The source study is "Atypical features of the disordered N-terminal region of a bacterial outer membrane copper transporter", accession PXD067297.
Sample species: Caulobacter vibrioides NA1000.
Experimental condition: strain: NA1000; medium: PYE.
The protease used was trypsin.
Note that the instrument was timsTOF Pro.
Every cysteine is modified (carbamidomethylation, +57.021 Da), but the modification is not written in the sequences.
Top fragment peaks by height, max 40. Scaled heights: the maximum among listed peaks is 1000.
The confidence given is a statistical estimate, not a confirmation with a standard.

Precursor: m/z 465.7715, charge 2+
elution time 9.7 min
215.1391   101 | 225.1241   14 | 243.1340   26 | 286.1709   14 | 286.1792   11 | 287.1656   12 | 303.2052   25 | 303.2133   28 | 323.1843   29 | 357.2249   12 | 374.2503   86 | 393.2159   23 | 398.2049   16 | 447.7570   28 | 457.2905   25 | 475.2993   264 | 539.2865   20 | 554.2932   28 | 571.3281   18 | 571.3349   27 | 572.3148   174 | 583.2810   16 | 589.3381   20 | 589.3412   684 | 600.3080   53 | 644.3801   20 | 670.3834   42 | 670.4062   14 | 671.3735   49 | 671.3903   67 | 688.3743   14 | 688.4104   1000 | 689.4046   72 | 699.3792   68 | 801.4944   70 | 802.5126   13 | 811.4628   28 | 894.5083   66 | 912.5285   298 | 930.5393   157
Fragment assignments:
* 688.4104 = y6
* 589.3412 = y5
* 475.2993 = y4
* 572.3148 = y5-NH3
* 930.5393 = precursor
* 215.1391 = a2
* 374.2503 = y3
* 801.4944 = y7
* 671.3903 = y6-NH3
* 303.2133 = y2
* 243.1340 = b2
* 457.2905 = y4-H2O
* 539.2865 = b5-H2O
* 571.3281 = y5-H2O
* 670.4062 = y6-H2O
* 286.1709 = y5-H2O^2+
* 225.1241 = b2-H2O
* 357.2249 = y3-NH3
Candidate: EIVNTAKR, 99%
Formula: C39H71N13O13
Calculated mass: 929.5294 Da
Precursor mass error: -1.1 ppm
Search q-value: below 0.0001
Species: Caulobacter vibrioides
Neutral mass: 929.528 Da